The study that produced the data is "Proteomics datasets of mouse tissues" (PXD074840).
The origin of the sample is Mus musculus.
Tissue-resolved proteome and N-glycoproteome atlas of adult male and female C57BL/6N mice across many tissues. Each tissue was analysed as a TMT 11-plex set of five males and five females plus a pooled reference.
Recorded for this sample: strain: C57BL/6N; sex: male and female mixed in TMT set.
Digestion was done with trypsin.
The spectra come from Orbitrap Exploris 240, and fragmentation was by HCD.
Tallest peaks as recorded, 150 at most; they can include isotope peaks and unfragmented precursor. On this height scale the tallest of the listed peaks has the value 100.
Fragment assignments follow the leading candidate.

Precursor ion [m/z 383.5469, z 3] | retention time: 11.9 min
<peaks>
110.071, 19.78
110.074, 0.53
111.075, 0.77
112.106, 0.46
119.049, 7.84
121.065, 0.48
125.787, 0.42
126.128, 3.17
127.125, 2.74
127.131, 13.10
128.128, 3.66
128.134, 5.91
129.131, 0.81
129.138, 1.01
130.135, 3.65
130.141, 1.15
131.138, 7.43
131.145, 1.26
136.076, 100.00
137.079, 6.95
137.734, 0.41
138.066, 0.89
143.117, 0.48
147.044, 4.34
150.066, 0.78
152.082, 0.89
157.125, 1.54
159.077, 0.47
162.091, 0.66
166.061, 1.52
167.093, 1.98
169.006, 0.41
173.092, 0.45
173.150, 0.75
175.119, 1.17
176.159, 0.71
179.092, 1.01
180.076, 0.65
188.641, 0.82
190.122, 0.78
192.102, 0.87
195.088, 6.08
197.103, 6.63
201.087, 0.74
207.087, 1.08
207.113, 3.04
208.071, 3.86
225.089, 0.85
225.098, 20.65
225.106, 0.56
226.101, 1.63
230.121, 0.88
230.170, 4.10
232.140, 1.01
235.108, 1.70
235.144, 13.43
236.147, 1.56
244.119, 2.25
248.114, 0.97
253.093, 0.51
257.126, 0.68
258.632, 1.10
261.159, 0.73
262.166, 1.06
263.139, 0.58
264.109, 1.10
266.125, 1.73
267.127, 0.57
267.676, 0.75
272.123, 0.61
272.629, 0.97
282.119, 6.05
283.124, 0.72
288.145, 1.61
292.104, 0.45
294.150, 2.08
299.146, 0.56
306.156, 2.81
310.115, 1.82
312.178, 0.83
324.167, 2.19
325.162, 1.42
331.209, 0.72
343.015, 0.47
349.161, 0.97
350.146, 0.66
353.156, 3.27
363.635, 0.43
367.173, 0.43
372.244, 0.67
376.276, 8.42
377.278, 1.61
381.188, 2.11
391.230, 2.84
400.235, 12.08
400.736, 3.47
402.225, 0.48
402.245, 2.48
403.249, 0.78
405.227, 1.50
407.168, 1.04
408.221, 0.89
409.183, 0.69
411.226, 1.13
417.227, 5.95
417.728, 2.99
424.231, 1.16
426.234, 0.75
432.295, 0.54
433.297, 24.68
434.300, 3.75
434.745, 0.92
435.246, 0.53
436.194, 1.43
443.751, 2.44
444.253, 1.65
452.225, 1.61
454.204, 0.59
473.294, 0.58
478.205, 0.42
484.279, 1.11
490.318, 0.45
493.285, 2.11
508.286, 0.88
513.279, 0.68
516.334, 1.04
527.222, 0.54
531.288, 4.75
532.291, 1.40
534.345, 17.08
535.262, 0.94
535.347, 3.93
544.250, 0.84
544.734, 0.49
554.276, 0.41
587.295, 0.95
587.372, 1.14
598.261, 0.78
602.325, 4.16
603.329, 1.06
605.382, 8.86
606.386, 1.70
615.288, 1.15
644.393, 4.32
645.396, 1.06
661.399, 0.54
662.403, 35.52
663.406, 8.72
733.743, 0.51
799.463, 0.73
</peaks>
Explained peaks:
mz,ion
376.276,y1
188.641,y1(2+)
433.297,y2
534.345,y3
267.676,y3(2+)
605.382,y4
662.403,y5
799.463,y6
400.235,y6(2+)
443.751,y7(2+)
493.285,y8(2+)
263.139,b2
244.119,b4(2+)
544.250,b5
272.629,b5(2+)
615.288,b6
516.334,y3-H2O
587.372,y4-H2O
644.393,y5-H2O
391.230,y6-H2O(2+)
434.745,y7-H2O(2+)
484.279,y8-H2O(2+)
235.144,a2
587.295,a6
159.077,internal TG
167.093,internal HG-CO
173.092,internal AT
195.088,internal HG
197.103,internal SH-CO
207.087,internal SH-H2O
225.098,internal SH
264.109,internal SHG-H2O
266.125,internal HGA
282.119,internal SHG
306.156,internal VSH-H2O
324.167,internal VSH
353.156,internal SHGA
367.173,internal HGAT
381.188,internal VSHG
110.071,immonium H
136.076,immonium Y
230.170,whole tag
126.128,reporter ion
127.125,reporter ion
127.131,reporter ion
128.128,reporter ion
128.134,reporter ion
129.131,reporter ion
129.138,reporter ion
130.135,reporter ion
130.141,reporter ion
131.138,reporter ion
131.145,reporter ion
111.075,immonium H iso1
137.079,immonium Y iso1
226.101,internal SH iso1
236.147,a2 iso1
267.127,internal HGA iso1
283.124,internal SHG iso1
377.278,y1 iso1
400.736,y6(2+) iso1
434.300,y2 iso1
435.246,y7-H2O(2+) iso1
444.253,y7(2+) iso1
535.347,y3 iso1
606.386,y4 iso1
645.396,y5-H2O iso1
663.406,y5 iso1
Peptide call: YVSHGATGK[+229.1629]
Assignment confidence: 99%
Could also be: nothing close
Theoretical neutral mass: 1147.6189 Da
Error: +0.0 ppm
Share of listed intensity explained: 80%
Cleavages seen: 8 of 8
From protein: Argininosuccinate synthase (Ass1, P16460)
Protein positions: 113-121
Neutral mass: 1147.619 Da
Order not shown by the fragments: none